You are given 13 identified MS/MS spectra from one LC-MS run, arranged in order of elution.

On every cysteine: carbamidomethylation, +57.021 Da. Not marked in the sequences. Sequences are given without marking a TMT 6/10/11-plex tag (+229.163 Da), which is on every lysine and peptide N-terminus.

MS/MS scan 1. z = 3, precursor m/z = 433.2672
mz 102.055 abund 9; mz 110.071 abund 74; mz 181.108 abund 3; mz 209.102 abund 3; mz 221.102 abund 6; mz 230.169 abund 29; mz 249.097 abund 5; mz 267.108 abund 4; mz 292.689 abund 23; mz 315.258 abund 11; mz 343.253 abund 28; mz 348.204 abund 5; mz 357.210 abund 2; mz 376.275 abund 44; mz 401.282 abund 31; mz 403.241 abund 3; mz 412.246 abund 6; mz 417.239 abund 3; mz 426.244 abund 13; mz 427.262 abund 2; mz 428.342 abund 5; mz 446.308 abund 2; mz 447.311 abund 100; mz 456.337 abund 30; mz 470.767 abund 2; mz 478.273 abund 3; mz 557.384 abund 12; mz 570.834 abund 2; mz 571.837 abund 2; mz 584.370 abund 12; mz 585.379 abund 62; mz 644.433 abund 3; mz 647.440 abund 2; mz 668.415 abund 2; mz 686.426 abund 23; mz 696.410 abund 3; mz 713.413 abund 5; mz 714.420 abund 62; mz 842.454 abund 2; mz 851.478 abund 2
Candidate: LLEEHAK, confident
Molecular formula: C53[13C]8H102N12[15N]2O16
Precursor mass error: -0.7 ppm
Backbone bonds with an ion: 6 of 6
Explained peaks: 376.275 y1, 447.311 y2, 584.370 y3, 292.689 y3(2+), 713.413 y4, 357.210 y4(2+), 842.454 y5, 478.273 y6(2+), 343.253 b1, 456.337 b2, 585.379 b3, 714.420 b4, 851.478 b5, 426.244 b5(2+), 348.204 y4-18(2+), 696.410 b4-18, 417.239 b5-18(2+), 315.258 a1, 428.342 a2, 557.384 a3, 686.426 a4, 427.262 precursor-18(3+), 181.108 HA-28 internal, 209.102 HA internal, 249.097 EH-18 internal, 267.108 EH internal, 102.055 imm E, 110.071 imm H, 230.169 tag ion

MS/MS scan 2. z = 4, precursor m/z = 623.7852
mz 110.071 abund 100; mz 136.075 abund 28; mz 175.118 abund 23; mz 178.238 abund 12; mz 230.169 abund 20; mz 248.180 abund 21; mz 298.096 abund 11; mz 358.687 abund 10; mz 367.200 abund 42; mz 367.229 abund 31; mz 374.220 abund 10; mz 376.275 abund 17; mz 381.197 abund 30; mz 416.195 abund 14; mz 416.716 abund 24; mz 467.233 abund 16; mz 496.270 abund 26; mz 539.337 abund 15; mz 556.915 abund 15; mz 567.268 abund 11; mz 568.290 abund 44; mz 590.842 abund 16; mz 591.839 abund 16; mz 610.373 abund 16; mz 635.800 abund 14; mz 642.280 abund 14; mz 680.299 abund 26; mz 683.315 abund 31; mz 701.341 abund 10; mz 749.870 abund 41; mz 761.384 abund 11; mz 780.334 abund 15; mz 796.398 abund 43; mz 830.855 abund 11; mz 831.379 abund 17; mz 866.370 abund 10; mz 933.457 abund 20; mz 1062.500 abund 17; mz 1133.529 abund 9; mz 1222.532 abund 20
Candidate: HEQHAWDHCEHLDYVMR, confident
Molecular formula: C105[13C]4H155N32[15N]O31S2
Precursor mass error: +0.2 ppm
Backbone bonds with an ion: 12 of 16
Explained peaks: 175.118 y1, 568.290 y4, 683.315 y5, 796.398 y6, 933.457 y7, 467.233 y7(2+), 1062.500 y8, 1222.532 y9, 680.299 y10(2+), 830.855 y12(2+), 866.370 y13(2+), 367.229 b1, 496.270 b2, 761.384 b4, 381.197 b4(2+), 416.716 b5(2+), 1133.529 b7, 567.268 b7(2+), 635.800 b8(2+), 780.334 b10(2+), 642.280 b13(3+), 831.379 precursor(3+), 298.096 HC internal, 110.071 imm H, 136.075 imm Y, 230.169 tag ion

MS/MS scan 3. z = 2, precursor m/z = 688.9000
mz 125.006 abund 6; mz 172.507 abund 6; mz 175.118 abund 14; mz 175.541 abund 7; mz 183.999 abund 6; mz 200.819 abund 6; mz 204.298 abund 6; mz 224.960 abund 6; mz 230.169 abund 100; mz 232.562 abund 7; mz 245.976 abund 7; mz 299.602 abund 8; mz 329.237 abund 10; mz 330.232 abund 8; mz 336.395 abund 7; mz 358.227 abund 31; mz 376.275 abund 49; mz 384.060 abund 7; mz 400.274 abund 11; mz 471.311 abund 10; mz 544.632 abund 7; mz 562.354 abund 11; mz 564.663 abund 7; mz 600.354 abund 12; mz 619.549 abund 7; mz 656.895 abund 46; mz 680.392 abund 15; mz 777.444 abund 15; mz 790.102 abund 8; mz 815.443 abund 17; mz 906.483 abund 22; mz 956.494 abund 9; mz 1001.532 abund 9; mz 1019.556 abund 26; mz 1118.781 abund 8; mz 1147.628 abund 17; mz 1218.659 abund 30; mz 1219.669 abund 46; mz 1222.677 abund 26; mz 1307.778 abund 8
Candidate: QIESQWK, confident
Molecular formula: C57[13C]8H103N13[15N]2O17
Precursor mass error: -0.8 ppm
Backbone bonds with an ion: 5 of 6
Explained peaks: 376.275 y1, 562.354 y2, 777.444 y4, 906.483 y5, 358.227 b1, 471.311 b2, 600.354 b3, 815.443 b5, 330.232 a1, 680.392 precursor-17(2+), 230.169 tag ion

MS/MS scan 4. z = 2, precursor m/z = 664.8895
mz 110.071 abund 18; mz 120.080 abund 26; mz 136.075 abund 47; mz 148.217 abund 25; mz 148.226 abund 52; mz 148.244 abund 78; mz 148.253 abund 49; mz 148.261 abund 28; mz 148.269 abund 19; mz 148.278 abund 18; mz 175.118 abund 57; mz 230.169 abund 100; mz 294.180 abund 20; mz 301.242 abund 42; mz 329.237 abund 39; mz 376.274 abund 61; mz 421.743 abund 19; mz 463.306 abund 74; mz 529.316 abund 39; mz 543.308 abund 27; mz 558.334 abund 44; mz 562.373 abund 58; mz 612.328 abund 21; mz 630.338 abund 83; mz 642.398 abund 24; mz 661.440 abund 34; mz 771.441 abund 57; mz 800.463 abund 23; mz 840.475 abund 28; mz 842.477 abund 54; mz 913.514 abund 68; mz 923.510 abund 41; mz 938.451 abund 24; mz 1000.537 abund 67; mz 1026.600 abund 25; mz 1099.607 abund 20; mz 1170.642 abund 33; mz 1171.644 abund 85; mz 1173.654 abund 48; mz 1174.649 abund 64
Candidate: VAELEAALQR, confident
Molecular formula: C55[13C]4H102N15[15N]O18
Precursor mass error: -1.4 ppm
Backbone bonds with an ion: 8 of 9
Explained peaks: 175.118 y1, 558.334 y5, 800.463 y7, 1000.537 y9, 329.237 b1, 529.316 b3, 642.398 b4, 771.441 b5, 842.477 b6, 913.514 b7, 1026.600 b8, 301.242 a1, 230.169 tag ion

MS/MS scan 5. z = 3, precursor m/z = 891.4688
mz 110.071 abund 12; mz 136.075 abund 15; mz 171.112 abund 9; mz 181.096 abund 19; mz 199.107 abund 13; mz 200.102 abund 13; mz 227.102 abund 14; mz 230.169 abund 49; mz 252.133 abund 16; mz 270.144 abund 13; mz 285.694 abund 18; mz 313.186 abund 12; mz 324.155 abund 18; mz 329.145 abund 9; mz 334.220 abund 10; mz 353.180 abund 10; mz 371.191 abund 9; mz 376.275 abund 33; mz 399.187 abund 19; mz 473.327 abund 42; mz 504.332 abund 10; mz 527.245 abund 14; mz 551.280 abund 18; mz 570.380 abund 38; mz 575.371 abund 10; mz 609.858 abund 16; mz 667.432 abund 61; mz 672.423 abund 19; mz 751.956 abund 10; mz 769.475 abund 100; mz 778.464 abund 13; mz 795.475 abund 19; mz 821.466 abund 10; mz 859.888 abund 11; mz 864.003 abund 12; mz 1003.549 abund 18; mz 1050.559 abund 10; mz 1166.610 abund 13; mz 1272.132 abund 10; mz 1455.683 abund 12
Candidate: TLTETDLYCEPPEVQPPPK, probable
Molecular formula: C114[13C]8H192N24[15N]2O38S
Precursor mass error: +0.9 ppm
Backbone bonds with an ion: 7 of 18
Explained peaks: 376.275 y1, 473.327 y2, 570.380 y3, 285.694 y3(2+), 667.432 y4, 334.220 y4(2+), 1003.549 b7, 1166.610 b8, 1455.683 b10, 778.464 y5-17, 324.155 EPP internal, 551.280 PPEVQ internal, 136.075 imm Y, 230.169 tag ion

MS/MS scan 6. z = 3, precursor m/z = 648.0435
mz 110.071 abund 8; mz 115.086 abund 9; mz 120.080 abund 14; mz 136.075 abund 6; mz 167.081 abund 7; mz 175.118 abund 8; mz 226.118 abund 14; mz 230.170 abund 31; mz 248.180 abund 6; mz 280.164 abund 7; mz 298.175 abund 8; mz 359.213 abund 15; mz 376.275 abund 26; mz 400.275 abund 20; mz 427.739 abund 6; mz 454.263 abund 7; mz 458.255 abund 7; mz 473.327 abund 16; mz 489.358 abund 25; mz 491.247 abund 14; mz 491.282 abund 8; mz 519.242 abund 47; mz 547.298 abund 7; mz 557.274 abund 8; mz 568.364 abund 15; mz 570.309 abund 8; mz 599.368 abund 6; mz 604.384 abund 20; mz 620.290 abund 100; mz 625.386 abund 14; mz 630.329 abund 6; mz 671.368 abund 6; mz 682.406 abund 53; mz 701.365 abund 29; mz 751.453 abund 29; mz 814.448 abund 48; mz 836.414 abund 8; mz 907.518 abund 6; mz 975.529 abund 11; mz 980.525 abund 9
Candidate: AVPAGGPQANVFDLK, confident
Molecular formula: C83[13C]8H146N20[15N]2O24
Precursor mass error: -0.1 ppm
Backbone bonds with an ion: 9 of 14
Explained peaks: 376.275 y1, 489.358 y2, 604.384 y3, 751.453 y4, 400.275 b2, 568.364 b4, 625.386 b5, 682.406 b6, 907.518 b8, 226.118 PAG internal, 120.080 imm F, 230.170 tag ion

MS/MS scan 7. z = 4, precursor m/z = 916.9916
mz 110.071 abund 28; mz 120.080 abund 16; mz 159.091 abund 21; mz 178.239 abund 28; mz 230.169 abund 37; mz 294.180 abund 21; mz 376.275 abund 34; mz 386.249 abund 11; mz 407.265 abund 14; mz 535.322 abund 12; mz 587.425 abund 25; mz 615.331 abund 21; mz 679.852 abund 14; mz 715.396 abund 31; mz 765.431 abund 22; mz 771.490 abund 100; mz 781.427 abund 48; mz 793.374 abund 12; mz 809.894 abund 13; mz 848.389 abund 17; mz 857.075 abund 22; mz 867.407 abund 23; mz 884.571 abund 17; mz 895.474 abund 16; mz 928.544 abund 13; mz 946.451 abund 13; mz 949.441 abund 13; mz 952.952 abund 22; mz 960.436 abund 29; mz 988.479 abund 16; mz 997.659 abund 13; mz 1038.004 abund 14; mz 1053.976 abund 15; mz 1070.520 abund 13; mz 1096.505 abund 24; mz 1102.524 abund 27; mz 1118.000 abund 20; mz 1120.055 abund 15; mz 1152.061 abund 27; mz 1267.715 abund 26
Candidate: SQSSNDTFPTAM[Oxidation]HIAAAVEVHEVLLPGLQK, probable
Molecular formula: C156[13C]8H264N40[15N]2O50S
Precursor mass error: +1.0 ppm
Backbone bonds with an ion: 13 of 29
Explained peaks: 376.275 y1, 771.490 y5, 386.249 y5(2+), 884.571 y6, 997.659 y7, 848.389 b6, 949.441 b7, 1096.505 b8, 952.952 b16(2+), 988.479 b17(2+), 1038.004 b18(2+), 1102.524 b19(2+), 1152.061 b20(2+), 857.075 b22(3+), 110.071 imm H, 120.080 imm F, 230.169 tag ion

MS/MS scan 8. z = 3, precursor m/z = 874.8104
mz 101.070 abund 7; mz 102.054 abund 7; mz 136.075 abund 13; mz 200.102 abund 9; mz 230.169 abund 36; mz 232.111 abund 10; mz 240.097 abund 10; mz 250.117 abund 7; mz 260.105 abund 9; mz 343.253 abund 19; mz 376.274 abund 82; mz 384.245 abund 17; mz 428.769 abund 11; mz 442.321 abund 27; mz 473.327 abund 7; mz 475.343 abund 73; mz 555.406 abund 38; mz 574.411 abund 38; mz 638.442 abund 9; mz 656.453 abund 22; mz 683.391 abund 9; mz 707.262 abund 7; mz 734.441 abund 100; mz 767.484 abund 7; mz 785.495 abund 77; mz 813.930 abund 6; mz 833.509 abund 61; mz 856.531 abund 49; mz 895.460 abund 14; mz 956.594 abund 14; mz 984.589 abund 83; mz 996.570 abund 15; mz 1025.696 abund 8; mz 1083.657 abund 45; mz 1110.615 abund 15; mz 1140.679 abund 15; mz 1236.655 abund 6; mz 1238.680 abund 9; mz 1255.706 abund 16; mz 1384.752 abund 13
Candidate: LVLTEAQVGDEQNYVCVVK, confident
Molecular formula: C110[13C]8H194N26[15N]2O36S
Precursor mass error: -1.8 ppm
Backbone bonds with an ion: 18 of 18
Explained peaks: 376.274 y1, 475.343 y2, 574.411 y3, 734.441 y4, 833.509 y5, 996.570 y6, 1110.615 y7, 1238.680 y8, 343.253 b1, 442.321 b2, 555.406 b3, 656.453 b4, 785.495 b5, 856.531 b6, 984.589 b7, 1083.657 b8, 1140.679 b9, 1255.706 b10, 1384.752 b11, 638.442 b4-18, 767.484 b5-18, 956.594 a7, 200.102 AQ internal, 232.111 VC-28 internal, 260.105 VC internal, 101.070 imm Q, 102.054 imm E, 136.075 imm Y, 230.169 tag ion

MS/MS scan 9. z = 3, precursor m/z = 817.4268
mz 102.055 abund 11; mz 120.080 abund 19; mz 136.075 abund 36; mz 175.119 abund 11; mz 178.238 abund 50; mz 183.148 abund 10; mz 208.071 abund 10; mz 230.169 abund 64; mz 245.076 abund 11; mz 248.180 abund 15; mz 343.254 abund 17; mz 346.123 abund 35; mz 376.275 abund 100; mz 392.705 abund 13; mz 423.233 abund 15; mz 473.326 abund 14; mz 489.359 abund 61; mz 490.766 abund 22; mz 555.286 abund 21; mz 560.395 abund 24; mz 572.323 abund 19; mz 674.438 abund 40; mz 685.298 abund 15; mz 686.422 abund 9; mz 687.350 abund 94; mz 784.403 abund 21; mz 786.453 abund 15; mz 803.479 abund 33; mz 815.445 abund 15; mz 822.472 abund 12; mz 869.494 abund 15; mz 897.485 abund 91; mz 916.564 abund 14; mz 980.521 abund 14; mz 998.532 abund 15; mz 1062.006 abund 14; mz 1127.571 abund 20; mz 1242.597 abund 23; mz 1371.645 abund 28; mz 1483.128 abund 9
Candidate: LNDDPITEDEYLENALK, confident
Molecular formula: C102[13C]8H174N22[15N]2O38
Precursor mass error: -1.8 ppm
Backbone bonds with an ion: 15 of 16
Explained peaks: 376.275 y1, 489.359 y2, 560.395 y3, 674.438 y4, 803.479 y5, 916.564 y6, 343.254 b1, 572.323 b3, 687.350 b4, 784.403 b5, 897.485 b6, 998.532 b7, 1127.571 b8, 1242.597 b9, 1371.645 b10, 786.453 y5-17, 980.521 b7-18, 869.494 a6, 245.076 ED internal, 346.123 TED internal, 685.298 PITEDE internal, 102.055 imm E, 136.075 imm Y, 230.169 tag ion

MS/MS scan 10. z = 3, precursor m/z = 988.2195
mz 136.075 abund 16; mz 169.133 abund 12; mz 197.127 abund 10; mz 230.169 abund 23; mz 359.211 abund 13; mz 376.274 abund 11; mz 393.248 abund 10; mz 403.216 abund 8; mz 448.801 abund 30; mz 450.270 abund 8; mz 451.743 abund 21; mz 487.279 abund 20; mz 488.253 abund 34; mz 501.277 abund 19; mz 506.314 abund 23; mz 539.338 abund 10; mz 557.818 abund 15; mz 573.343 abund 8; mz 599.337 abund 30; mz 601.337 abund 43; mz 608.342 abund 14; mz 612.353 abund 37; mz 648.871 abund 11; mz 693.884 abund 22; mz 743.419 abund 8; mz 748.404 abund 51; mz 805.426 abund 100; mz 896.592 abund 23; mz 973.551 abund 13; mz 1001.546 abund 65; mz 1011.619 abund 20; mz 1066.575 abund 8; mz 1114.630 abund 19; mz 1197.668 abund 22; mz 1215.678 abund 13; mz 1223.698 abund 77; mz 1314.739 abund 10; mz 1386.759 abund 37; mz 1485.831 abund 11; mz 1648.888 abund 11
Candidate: EEIFGPVLTVYVYPDDKYK, confident
Molecular formula: C133[13C]12H219N24[15N]3O38
Precursor mass error: +0.6 ppm
Backbone bonds with an ion: 16 of 18
Explained peaks: 376.274 y1, 539.338 y2, 896.592 y3, 448.801 y3(2+), 1011.619 y4, 506.314 y4(2+), 1223.698 y6, 612.353 y6(2+), 1386.759 y7, 693.884 y7(2+), 1485.831 y8, 743.419 y8(2+), 1648.888 y9, 359.211 b1, 488.253 b2, 601.337 b3, 748.404 b4, 805.426 b5, 1001.546 b7, 1114.630 b8, 1215.678 b9, 1314.739 b10, 1197.668 b9-18, 573.343 a3, 973.551 a7, 169.133 PV-28 internal, 197.127 PV internal, 136.075 imm Y, 230.169 tag ion

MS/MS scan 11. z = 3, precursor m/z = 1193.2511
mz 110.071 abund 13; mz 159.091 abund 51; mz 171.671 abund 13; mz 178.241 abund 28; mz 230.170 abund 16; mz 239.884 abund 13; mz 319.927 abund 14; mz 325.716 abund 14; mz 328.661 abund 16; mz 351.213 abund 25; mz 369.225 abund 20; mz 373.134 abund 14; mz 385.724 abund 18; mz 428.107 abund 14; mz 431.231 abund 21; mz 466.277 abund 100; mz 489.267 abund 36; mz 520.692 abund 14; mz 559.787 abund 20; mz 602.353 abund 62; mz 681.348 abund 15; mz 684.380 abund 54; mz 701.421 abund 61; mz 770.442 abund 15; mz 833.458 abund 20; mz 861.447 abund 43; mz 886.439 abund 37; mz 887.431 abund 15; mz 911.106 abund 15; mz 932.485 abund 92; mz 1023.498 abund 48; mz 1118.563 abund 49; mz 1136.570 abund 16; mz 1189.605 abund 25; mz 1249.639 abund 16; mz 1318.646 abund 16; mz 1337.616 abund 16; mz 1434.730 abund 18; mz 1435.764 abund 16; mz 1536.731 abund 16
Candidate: GAMLVCAWAEEGADALGPDGQLLHSDAFPPPR, probable
Molecular formula: C155[13C]4H242N41[15N]O48S2
Precursor mass error: -0.5 ppm
Backbone bonds with an ion: 15 of 31
Explained peaks: 369.225 y3, 466.277 y4, 684.380 y6, 886.439 y8, 1023.498 y9, 1136.570 y10, 1434.730 y13, 489.267 b3, 602.353 b4, 701.421 b5, 861.447 b6, 932.485 b7, 1118.563 b8, 1189.605 b9, 1318.646 b10, 351.213 y3-18, 559.787 y10-18(2+), 1536.731 y29-17(2+), 833.458 a6, 373.134 EGAD internal, 110.071 imm H, 159.091 imm W, 230.170 tag ion

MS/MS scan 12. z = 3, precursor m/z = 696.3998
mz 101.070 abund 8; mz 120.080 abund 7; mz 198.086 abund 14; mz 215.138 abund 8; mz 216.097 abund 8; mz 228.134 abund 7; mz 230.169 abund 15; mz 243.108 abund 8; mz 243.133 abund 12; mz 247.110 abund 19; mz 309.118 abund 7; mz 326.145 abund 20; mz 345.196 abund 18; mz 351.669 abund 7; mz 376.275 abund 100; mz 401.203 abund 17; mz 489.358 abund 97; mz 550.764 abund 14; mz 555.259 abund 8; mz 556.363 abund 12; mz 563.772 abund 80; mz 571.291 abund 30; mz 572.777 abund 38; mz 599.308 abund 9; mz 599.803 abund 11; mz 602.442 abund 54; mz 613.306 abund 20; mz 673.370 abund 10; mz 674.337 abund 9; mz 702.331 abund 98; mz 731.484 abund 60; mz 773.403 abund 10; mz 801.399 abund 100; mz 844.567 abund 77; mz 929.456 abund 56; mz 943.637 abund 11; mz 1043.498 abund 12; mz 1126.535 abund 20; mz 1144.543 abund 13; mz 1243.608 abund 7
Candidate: DPEMVQNTVLELIK, confident
Molecular formula: C87[13C]8H161N19[15N]2O28S
Precursor mass error: +1.2 ppm
Backbone bonds with an ion: 12 of 13
Explained peaks: 376.275 y1, 489.358 y2, 602.442 y3, 731.484 y4, 844.567 y5, 943.637 y6, 345.196 b1, 571.291 b3, 702.331 b4, 801.399 b5, 929.456 b6, 1043.498 b7, 1144.543 b8, 1243.608 b9, 1126.535 b8-18, 674.337 a4, 773.403 a5, 198.086 NT-18 internal, 215.138 LE-28 internal, 216.097 NT internal, 228.134 VQ internal, 243.108 QN internal, 243.133 LE internal, 101.070 imm Q, 230.169 tag ion

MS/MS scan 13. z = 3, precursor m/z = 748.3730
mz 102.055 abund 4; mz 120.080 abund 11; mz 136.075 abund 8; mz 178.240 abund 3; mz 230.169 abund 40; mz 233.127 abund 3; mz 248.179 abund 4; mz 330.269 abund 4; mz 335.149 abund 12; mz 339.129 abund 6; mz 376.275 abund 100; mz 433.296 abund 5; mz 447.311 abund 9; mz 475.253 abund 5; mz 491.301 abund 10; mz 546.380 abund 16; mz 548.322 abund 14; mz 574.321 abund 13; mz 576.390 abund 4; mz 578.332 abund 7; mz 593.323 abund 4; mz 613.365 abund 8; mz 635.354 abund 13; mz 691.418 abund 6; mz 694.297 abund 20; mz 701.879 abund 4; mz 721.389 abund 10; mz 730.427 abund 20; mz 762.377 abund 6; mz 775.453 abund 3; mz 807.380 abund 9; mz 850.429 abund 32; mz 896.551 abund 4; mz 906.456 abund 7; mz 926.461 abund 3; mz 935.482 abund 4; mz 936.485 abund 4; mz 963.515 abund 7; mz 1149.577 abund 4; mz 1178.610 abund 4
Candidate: GGMVFELADSTVLPFDCR, confident
Molecular formula: C96[13C]4H156N23[15N]O30S2
Precursor mass error: +0.3 ppm
Backbone bonds with an ion: 10 of 17
Explained peaks: 335.149 y2, 694.297 y5, 807.380 y6, 906.456 y7, 475.253 b3, 574.321 b4, 721.389 b5, 850.429 b6, 963.515 b7, 1149.577 b9, 102.055 imm E, 120.080 imm F, 230.169 tag ion

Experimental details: Organism: Felis catus. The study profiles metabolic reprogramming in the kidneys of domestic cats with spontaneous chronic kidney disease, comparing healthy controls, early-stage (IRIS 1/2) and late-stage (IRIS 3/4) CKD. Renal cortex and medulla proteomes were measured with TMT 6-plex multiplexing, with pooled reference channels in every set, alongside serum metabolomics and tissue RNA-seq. Sample conditions: material: kidney cortex. Digestion enzyme: trypsin. Acquisition was done on Orbitrap Fusion Lumos.